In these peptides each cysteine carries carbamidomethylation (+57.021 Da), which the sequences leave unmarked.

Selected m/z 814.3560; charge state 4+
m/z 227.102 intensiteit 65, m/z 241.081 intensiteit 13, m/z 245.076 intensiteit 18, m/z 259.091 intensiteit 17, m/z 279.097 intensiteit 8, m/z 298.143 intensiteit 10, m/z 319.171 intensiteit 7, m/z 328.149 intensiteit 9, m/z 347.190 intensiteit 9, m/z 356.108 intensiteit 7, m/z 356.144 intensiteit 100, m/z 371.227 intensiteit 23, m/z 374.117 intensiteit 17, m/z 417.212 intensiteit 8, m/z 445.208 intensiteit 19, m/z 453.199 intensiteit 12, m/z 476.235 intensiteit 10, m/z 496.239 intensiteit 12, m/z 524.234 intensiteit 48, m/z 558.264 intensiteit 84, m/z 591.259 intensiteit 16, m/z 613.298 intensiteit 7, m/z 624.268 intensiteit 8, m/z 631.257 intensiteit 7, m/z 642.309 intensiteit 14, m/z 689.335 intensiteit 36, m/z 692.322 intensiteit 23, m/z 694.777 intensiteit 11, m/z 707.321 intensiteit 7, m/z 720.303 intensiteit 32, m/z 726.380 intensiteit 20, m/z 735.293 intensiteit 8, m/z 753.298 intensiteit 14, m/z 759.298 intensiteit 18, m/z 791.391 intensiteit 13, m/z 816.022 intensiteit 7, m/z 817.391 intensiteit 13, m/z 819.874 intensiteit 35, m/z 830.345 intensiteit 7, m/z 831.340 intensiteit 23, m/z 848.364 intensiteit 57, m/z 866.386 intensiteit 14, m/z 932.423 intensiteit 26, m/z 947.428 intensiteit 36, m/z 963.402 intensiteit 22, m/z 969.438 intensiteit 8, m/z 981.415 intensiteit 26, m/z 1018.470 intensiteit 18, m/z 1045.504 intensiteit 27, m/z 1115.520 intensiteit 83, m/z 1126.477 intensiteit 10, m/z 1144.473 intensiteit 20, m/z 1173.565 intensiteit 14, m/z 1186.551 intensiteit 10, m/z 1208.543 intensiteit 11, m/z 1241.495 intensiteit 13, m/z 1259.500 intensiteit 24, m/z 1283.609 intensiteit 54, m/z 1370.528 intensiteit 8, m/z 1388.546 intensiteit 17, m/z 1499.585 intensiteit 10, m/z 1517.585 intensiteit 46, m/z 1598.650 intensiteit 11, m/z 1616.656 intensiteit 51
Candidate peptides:
- ELDEHELDYDEEVPEEPAPAVQEDEAEK	0.99
Modified residues: none
Formula: C138H204N32O59
Calculated monoisotopic mass: 3253.3946 Da
Cleavages seen: 19 of 27
From protein: Zinc finger CCCH domain-containing protein 18 (ZC3H18, Q86VM9)
Protein positions: 122-149
Organism: Homo sapiens
Observed mass: 3253.395 Da
Order taken from the database: E1-H5, P14-E16, A26-K28
Interpreted peaks:
- 347.19: y3
- 476.24: y4
- 591.26: y5
- 720.30: y6
- 848.36: y7
- 947.43: y8
- 1018.47: y9
- 1115.52: y10
- 558.26: y10^2
- 1186.55: y11
- 1283.61: y12
- 642.31: y12^2
- 819.87: y15^2
- 624.27: b5
- 753.30: b6
- 866.39: b7
- 981.42: b8
- 1144.47: b9
- 1259.50: b10
- 1388.55: b11
- 694.78: b11^2
- 1517.59: b12
- 759.30: b12^2
- 1616.66: b13
- 830.35: y7-18
- 831.34: y7-17
- 735.29: b6-18
- 963.40: b8-18
- 1126.48: b9-18
- 1241.50: b10-18
- 1370.53: b11-18
- 1499.59: b12-18
- 1598.65: b13-18
- 227.10: internal PE
- 241.08: internal EE-18
- 245.08: internal DE
- 259.09: internal EE
- 279.10: internal DY
- 356.11: internal DEE-18
- 356.14: internal PEE
- 374.12: internal DEE
- 453.20: internal PEEP
- 524.23: internal PEEPA

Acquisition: The analysed material came from Homo sapiens. Recorded for this sample: strain: K562; treatment: none (nuclear proteome); extract: nuclear extract, FASP digest; method: label-free, SAX fractionation; fraction: SAX pH 3. The proteins underwent trypsin digestion. Fragmentation = HCD.